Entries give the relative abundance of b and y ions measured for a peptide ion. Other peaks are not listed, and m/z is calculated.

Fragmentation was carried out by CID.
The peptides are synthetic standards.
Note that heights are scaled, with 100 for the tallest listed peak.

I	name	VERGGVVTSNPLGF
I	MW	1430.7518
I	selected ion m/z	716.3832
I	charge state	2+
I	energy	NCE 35
Ion m/z | norm. int. [%] | assignment
----- | ----- | -----
336.1918 | 2 | y3
385.2194 | 4 | b3
433.2445 | 65 | y4
442.2408 | 2 | b4
443.2431 | 1 | b9^2
499.2623 | 6 | b5
500.2645 | 5 | b10^2
547.2875 | 19 | y5
548.7909 | 12 | b11^2
598.3307 | 23 | b6
602.3276 | 6 | y12^2
605.3329 | 47 | b12^2
634.3195 | 77 | y6
666.8489 | 5 | y13^2
697.3992 | 64 | b7
735.3672 | 29 | y7
798.4468 | 22 | b8
834.4356 | 17 | y8
885.4789 | 20 | b9
933.5040 | 2 | y9
990.5255 | 3 | y10
999.5218 | 100 | b10
1047.5470 | 5 | y11
1203.6481 | 3 | y12
1209.6586 | 5 | b12
1266.6801 | 2 | b13

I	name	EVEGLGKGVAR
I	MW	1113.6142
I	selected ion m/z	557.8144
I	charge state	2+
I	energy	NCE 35
Ion m/z | norm. int. [%] | assignment
----- | ----- | -----
229.1183 | 13 | b2
246.1561 | 7 | y2
379.2376 | 47 | y8^2
402.2459 | 60 | y4
415.1823 | 13 | b4
435.2400 | 40 | b9^2
443.7589 | 80 | y9^2
493.2931 | 47 | y10^2
528.2664 | 13 | b5
530.3409 | 27 | y5
587.3624 | 100 | y6
700.4464 | 13 | y7
757.4679 | 53 | y8
886.5105 | 27 | y9

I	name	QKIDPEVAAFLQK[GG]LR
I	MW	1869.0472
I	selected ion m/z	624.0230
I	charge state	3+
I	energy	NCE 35
Ion m/z | norm. int. [%] | assignment
----- | ----- | -----
175.1190 | 2 | y1
243.1396 | 2 | b4^2
265.6741 | 1 | y3^2
288.2030 | 33 | y2
329.7034 | 6 | y4^2
356.1872 | 3 | b6^2
370.2449 | 2 | b3
386.2454 | 15 | y5^2
405.7214 | 4 | b7^2
441.2400 | 13 | b8^2
459.7796 | 33 | y6^2
476.7585 | 12 | b9^2
485.2718 | 3 | b4
495.2982 | 17 | y7^2
530.3409 | 69 | y3
550.2928 | 17 | b10^2
580.3510 | 37 | y9^2
582.3246 | 2 | b5
606.8348 | 21 | b11^2
658.3995 | 100 | y4
670.8641 | 8 | b12^2
693.3986 | 37 | y11^2
711.3672 | 3 | b6
750.9121 | 8 | y12^2
771.4835 | 45 | y5
791.9330 | 20 | b13^2
807.4541 | 19 | y13^2
810.4356 | 3 | b7
848.4750 | 14 | b14^2
881.4727 | 3 | b8
918.5519 | 29 | y6
952.5098 | 6 | b9
989.5891 | 11 | y7
1060.6262 | 3 | y8
1099.5782 | 4 | b10
1212.6624 | 2 | b11

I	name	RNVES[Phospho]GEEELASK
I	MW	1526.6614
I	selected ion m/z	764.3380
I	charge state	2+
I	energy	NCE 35
Ion m/z | norm. int. [%] | assignment
----- | ----- | -----
234.1448 | 13 | y2
271.1513 | 10 | b2
305.1819 | 29 | y3
370.2197 | 17 | b3
403.2005 | 5 | y7^2
418.2660 | 49 | y4
431.7113 | 2 | y8^2
499.2623 | 76 | b4
515.2104 | 2 | y9^2
547.3086 | 50 | y5
555.7086 | 9 | b9^2
579.7318 | 15 | y10^2
612.2506 | 4 | b10^2
629.2659 | 8 | y11^2
647.7692 | 10 | b11^2
666.2607 | 99 | b5
676.3512 | 40 | y6
686.2874 | 10 | y12^2
691.2852 | 9 | b12^2
723.2822 | 26 | b6
805.3938 | 7 | y7
852.3248 | 20 | b7
862.4153 | 100 | y8
981.3673 | 16 | b8
1029.4136 | 32 | y9
1110.4099 | 46 | b9
1158.4562 | 3 | y10
1223.4940 | 18 | b10
1257.5247 | 6 | y11
1294.5311 | 43 | b11
1371.5675 | 3 | y12
1381.5631 | 12 | b12

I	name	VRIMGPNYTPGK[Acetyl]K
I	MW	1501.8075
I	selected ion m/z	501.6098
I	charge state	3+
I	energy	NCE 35
Ion m/z | norm. int. [%] | assignment
----- | ----- | -----
236.1499 | 14 | y4^2
256.1768 | 2 | b2
286.6738 | 9 | y5^2
327.6914 | 2 | b6^2
368.2054 | 4 | y6^2
369.2609 | 1 | b3
374.2398 | 5 | y3
384.7129 | 7 | b7^2
466.2446 | 33 | b8^2
471.2926 | 100 | y4
473.7533 | 13 | y8^2
516.7684 | 81 | b9^2
557.3228 | 6 | b5
565.2948 | 1 | b10^2
572.3402 | 19 | y5
624.3263 | 1 | y11^2
678.8583 | 4 | b12^2
735.4036 | 6 | y6
768.4185 | 5 | b7
849.4465 | 1 | y7
931.4818 | 4 | b8
1032.5295 | 5 | b9

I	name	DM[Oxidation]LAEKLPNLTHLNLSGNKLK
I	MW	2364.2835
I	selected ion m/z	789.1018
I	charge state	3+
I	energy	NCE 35
Ion m/z | norm. int. [%] | assignment
----- | ----- | -----
263.0696 | 20 | b2
376.1537 | 25 | b3
447.1908 | 10 | b4
493.8033 | 5 | y9^2
559.3562 | 15 | y5
562.3328 | 25 | y10^2
576.2334 | 20 | b5
612.8566 | 15 | y11^2
646.3882 | 25 | y6
669.3986 | 10 | y12^2
690.3530 | 30 | b12^2
704.3284 | 20 | b6
726.4201 | 10 | y13^2
746.8951 | 50 | b13^2
759.4723 | 25 | y7
774.9465 | 100 | y14^2
803.9165 | 10 | b14^2
817.4124 | 30 | b7
831.4885 | 80 | y15^2
860.4586 | 25 | b15^2
873.5153 | 85 | y8
895.5359 | 100 | y16^2
903.9745 | 10 | b16^2
914.4652 | 10 | b8
960.0573 | 95 | y17^2
986.5993 | 55 | y9
989.5068 | 25 | b18^2
995.5758 | 60 | y18^2
1028.5081 | 10 | b9
1052.1179 | 55 | y19^2
1053.5542 | 30 | b19^2
1110.0963 | 40 | b20^2
1123.6582 | 20 | y10
1224.7059 | 15 | y11
1242.6399 | 15 | b11

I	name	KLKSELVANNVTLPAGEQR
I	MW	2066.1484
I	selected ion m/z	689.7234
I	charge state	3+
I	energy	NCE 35
Ion m/z | norm. int. [%] | assignment
----- | ----- | -----
303.1775 | 3 | y2
329.1694 | 10 | y6^2
370.2813 | 1 | b3
385.7114 | 3 | y7^2
399.7578 | 1 | b7^2
485.7694 | 1 | y9^2
489.2416 | 5 | y4
492.2979 | 1 | b9^2
542.7909 | 3 | y10^2
549.3193 | 15 | b10^2
560.2787 | 4 | y5
586.3559 | 2 | b5
598.8535 | 33 | b11^2
599.8124 | 30 | y11^2
635.3309 | 4 | y12^2
649.3774 | 13 | b12^2
657.3315 | 100 | y6
699.4399 | 4 | b6
705.9194 | 48 | b13^2
741.4072 | 1 | y14^2
754.4457 | 2 | b14^2
770.4155 | 16 | y7
789.9643 | 4 | b15^2
798.5084 | 10 | b7
818.4750 | 1 | b16^2
849.4445 | 1 | y16^2
869.5455 | 6 | b8
871.4632 | 67 | y8
882.9963 | 2 | b17^2
913.4919 | 4 | y17^2
947.0256 | 2 | b18^2
970.0340 | 3 | y18^2
970.5316 | 11 | y9
983.5884 | 3 | b9
1084.5746 | 2 | y10
1097.6313 | 2 | b10
1196.6997 | 2 | b11
1410.8315 | 2 | b13

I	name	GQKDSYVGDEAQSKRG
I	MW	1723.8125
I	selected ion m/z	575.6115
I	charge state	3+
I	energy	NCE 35
Ion m/z | norm. int. [%] | assignment
----- | ----- | -----
186.0873 | 2 | b2
232.1404 | 2 | y2
288.1666 | 2 | y5^2
314.1823 | 2 | b3
323.6852 | 13 | y6^2
360.2354 | 2 | y3
388.2065 | 18 | y7^2
389.6901 | 2 | b7^2
429.2092 | 6 | b4
445.7200 | 3 | y8^2
447.2674 | 12 | y4
474.2307 | 9 | y9^2
516.2413 | 3 | b5
523.7649 | 11 | y10^2
540.2357 | 2 | b10^2
605.2966 | 10 | y11^2
639.7835 | 1 | b12^2
646.3631 | 10 | y6
648.8126 | 39 | y12^2
679.3046 | 6 | b6
706.3260 | 100 | y13^2
747.3470 | 2 | b14^2
770.3735 | 96 | y14^2
775.4057 | 7 | y7
778.3730 | 5 | b7
890.4326 | 2 | y8
947.4541 | 8 | y9
950.4214 | 9 | b9
1079.4640 | 2 | b10

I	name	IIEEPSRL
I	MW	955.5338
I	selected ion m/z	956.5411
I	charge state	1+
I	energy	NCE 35
Ion m/z | norm. int. [%] | assignment
----- | ----- | -----
472.2878 | 50 | y4
485.2606 | 1 | b4
601.3304 | 44 | y5
730.3730 | 2 | y6
825.4465 | 17 | b7
843.4570 | 100 | y7

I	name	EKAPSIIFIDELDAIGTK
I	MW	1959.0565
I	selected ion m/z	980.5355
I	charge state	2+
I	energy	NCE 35
Ion m/z | norm. int. [%] | assignment
----- | ----- | -----
305.1819 | 6 | y3
329.1819 | 13 | b3
418.2660 | 3 | y4
489.3031 | 20 | y5
513.2667 | 2 | b5
604.3301 | 7 | y6
611.3217 | 1 | y11^2
626.3508 | 10 | b6
717.4141 | 10 | y7
724.4058 | 1 | y13^2
739.4349 | 11 | b7
771.9061 | 1 | b14^2
816.4482 | 26 | y15^2
828.4482 | 3 | b15^2
846.4567 | 29 | y8
851.9667 | 28 | y16^2
886.5033 | 7 | b8
907.4827 | 2 | b17^2
916.0142 | 15 | y17^2
961.4836 | 48 | y9
999.5873 | 7 | b9
1074.5677 | 38 | y10
1114.6143 | 16 | b10
1221.6361 | 100 | y11
1243.6569 | 2 | b11
1334.7202 | 80 | y12
1356.7410 | 4 | b12
1447.8043 | 12 | y13
1471.7679 | 17 | b13
1534.8363 | 6 | y14
1542.8051 | 4 | b14
1631.8890 | 81 | y15
1655.8890 | 13 | b15
1702.9261 | 20 | y16
1712.9105 | 1 | b16

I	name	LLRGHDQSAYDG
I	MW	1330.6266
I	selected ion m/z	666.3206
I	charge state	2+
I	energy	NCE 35
Ion m/z | norm. int. [%] | assignment
----- | ----- | -----
354.1296 | 4 | y3
383.2765 | 3 | b3
410.7249 | 4 | b7^2
454.2408 | 5 | b8^2
489.7594 | 32 | b9^2
512.1987 | 2 | y5
553.2365 | 2 | y10^2
571.2911 | 57 | b10^2
577.3569 | 8 | b5
609.7785 | 3 | y11^2
628.8046 | 100 | b11^2
640.2573 | 4 | y6
692.3839 | 14 | b6
755.2842 | 1 | y7
820.4424 | 10 | b7
907.4744 | 3 | b8
949.3646 | 3 | y9
978.5115 | 18 | b9
1105.4657 | 1 | y10

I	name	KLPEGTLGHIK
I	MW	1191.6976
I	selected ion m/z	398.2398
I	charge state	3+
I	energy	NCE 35
Ion m/z | norm. int. [%] | assignment
----- | ----- | -----
130.6021 | 3 | y2^2
147.1128 | 4 | y1
199.1315 | 3 | y3^2
227.6423 | 3 | y4^2
242.1863 | 8 | b2
260.1969 | 7 | y2
284.1843 | 18 | y5^2
313.6790 | 5 | b6^2
334.7081 | 6 | y6^2
339.2391 | 2 | b3
363.2189 | 10 | y7^2
370.2211 | 4 | b7^2
454.2773 | 48 | y4
467.2613 | 71 | b9^2
476.2665 | 100 | y9^2
523.8033 | 25 | b10^2
525.3031 | 6 | b5
532.8086 | 28 | y10^2
567.3613 | 19 | y5
626.3508 | 11 | b6
668.4090 | 1 | y6
725.4304 | 4 | y7

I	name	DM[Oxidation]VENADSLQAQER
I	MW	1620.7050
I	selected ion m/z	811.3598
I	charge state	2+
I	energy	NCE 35
Ion m/z | norm. int. [%] | assignment
----- | ----- | -----
263.0696 | 16 | b2
304.1616 | 17 | y2
362.1380 | 18 | b3
432.2201 | 36 | y3
473.7331 | 2 | y8^2
491.1806 | 20 | b4
503.2572 | 100 | y4
605.2236 | 12 | b5
631.3158 | 97 | y5
676.2607 | 53 | b6
680.3286 | 9 | y12^2
744.3999 | 35 | y6
753.8463 | 5 | y13^2
791.2876 | 24 | b7
831.4319 | 60 | y7
878.3196 | 12 | b8
946.4589 | 97 | y8
991.4037 | 37 | b9
1017.4960 | 42 | y9
1119.4623 | 45 | b10
1131.5389 | 67 | y10
1190.4994 | 28 | b11
1260.5815 | 43 | y11
1318.5580 | 20 | b12
1359.6499 | 23 | y12
1447.6006 | 12 | b13